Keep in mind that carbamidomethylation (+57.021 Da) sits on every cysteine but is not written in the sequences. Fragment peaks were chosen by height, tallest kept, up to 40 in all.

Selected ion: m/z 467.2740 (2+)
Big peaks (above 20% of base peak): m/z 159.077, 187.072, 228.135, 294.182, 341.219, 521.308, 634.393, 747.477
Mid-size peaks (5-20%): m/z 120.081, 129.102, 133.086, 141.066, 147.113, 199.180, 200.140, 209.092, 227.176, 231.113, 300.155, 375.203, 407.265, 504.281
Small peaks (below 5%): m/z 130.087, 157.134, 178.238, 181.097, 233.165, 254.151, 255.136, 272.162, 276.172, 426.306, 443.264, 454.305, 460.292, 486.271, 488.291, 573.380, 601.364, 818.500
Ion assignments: 147.11 [y1+]; 294.18 [y2+]; 407.27 [y3+]; 521.31 [y4+]; 634.39 [y5+]; 747.48 [y6+]; 187.07 [b2+]; 300.16 [b3+]; 129.10 [y1-H2O+]; 130.09 [y1-NH3+]; 276.17 [y2-H2O+]; 504.28 [y4-NH3+]; 159.08 [a2+]; 272.16 [a3+]; 199.18 [internal LL-CO]; 200.14 [internal LN-CO]; 227.18 [internal LL]; 228.14 [internal LN]; 341.22 [internal LLN]; 375.20 [internal NLF]; 454.31 [internal LLNL]; 488.29 [internal LNLF]; 120.08 [immonium F]
Peptide: DALLNLFK (prob. 0.99)
PTMs: none
Precursor error: +0.4 ppm
Share of listed intensity explained: 90%
Bond coverage: 6 of 7
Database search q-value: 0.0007
Protein match: Uncharacterized protein LOC113508089 (LOC113508089, A0A7E5X397)
Position in protein: 501-508
Precursor neutral mass: 932.533 Da
Order not shown by the fragments: D1-A2

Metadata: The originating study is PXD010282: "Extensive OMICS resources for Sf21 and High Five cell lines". Organisms in this study: Spodoptera frugiperda and Trichoplusia ni. The sample: strain: High Five; material: cells; extract: tryptic peptides, high pH reversed-phase prefractionated; method: MaxQuant Andromeda peak list, HCD FTMS. Digestion of the proteins employed trypsin. The peak lists were processed by MaxQuant, which moves fragments of known charge to their 1+ m/z.